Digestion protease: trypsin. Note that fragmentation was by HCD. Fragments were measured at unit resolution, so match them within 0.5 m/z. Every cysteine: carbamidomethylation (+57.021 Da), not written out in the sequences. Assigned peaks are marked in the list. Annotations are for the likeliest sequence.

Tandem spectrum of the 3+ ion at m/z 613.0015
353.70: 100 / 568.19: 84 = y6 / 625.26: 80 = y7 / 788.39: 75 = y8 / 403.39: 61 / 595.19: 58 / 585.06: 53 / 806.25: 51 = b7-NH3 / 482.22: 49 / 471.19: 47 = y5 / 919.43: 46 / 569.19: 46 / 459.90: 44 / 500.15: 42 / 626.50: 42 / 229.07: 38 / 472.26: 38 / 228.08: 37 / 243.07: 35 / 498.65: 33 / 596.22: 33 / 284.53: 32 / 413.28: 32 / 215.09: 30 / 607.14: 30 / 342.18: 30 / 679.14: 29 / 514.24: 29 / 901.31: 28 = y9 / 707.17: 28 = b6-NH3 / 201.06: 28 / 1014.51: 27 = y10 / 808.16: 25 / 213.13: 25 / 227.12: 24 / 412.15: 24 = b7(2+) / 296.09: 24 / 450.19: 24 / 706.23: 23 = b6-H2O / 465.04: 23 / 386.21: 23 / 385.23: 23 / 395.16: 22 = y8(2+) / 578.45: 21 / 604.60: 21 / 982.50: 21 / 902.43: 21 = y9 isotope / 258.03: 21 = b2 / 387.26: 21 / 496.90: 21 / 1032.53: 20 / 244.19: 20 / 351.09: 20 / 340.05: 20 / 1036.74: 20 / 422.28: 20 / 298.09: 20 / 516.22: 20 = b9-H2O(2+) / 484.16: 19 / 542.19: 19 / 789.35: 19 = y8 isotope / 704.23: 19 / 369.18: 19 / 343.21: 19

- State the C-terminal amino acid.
  K, that is, lysine.

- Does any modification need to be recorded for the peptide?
  No modification to report.

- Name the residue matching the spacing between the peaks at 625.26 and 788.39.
  Peak-to-peak difference 163.13; matches tyrosine (Y), residue mass 163.06.

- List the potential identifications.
  QETLDHVLLYGPPGLGK
Estimated confidence: confident

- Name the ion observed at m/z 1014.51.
  m/z 1014.51 is identified as y10, representing the last 10 residues (LLYGPPGLGK), charge 1+.